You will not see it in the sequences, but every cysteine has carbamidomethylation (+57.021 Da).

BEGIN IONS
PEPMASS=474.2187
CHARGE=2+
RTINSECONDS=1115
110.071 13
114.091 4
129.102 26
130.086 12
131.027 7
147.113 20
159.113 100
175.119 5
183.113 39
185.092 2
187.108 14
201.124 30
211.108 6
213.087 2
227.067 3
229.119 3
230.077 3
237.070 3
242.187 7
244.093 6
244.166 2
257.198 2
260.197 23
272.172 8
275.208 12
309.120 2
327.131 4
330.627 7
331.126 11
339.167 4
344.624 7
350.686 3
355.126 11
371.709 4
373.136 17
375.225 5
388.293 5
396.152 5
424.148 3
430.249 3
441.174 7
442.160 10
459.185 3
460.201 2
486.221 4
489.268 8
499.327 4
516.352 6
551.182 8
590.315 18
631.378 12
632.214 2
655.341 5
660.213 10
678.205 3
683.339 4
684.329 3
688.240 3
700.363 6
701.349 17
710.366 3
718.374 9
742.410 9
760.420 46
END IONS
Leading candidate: unknown

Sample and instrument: Sample from Homo sapiens. The sample: strain: HEK293T; material: cells; genotype: control vector; treatment: control (empty vector); extract: anti-Flag immunoprecipitation. The protease used was trypsin. The mass spectrometer used was Orbitrap Fusion Lumos, with HCD as the fragmentation method.